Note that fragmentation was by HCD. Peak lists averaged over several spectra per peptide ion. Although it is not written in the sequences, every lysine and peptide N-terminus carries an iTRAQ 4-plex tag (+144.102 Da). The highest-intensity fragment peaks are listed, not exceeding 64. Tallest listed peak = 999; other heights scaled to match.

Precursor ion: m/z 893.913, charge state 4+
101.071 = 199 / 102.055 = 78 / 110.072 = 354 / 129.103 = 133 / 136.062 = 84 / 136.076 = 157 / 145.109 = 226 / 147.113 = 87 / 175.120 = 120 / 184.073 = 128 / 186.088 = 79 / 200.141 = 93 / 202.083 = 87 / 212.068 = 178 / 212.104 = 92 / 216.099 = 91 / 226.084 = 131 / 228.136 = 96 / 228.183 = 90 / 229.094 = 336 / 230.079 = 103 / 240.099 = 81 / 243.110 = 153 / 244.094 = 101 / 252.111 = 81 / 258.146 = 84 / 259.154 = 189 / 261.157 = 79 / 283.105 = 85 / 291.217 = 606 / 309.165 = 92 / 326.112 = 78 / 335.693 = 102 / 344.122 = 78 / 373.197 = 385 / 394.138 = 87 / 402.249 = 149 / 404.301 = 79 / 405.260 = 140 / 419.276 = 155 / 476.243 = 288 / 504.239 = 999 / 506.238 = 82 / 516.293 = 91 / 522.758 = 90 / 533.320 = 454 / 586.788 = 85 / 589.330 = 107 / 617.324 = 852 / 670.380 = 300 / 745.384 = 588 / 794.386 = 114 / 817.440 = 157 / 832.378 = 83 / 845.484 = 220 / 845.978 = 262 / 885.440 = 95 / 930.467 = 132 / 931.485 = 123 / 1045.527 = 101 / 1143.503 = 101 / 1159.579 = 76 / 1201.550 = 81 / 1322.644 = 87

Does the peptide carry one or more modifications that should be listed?
No modification to report.

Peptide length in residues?
Its length is 27 residues.

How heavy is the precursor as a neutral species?
Applying (m/z − 1.00728) × 4 yields 3571.623 Da.

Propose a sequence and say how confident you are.
NNMIQANNQVDENQNNHQYNNNFHNQK - very high

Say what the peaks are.
291.217,y1
419.276,y2
533.320,y3
670.380,y4
335.693,y4^2
931.485,y6
1045.527,y7
1159.579,y8
1322.644,y9
794.386,y11^2
259.154,b1
373.197,b2
504.239,b3
617.324,b4
745.384,b5
930.467,b7
402.249,y2-17
516.293,y3-17
476.243,a3
589.330,a4
186.088,int. AN
200.141,int. QV-28
216.099,int. EN-28
226.084,int. EN-18
228.136,int. QV
229.094,int. NN
243.110,int. NQ
244.094,int. EN
252.111,int. NH
101.071,immonium Q
102.055,immonium E
110.072,immonium H
136.076,immonium Y
145.109,whole tag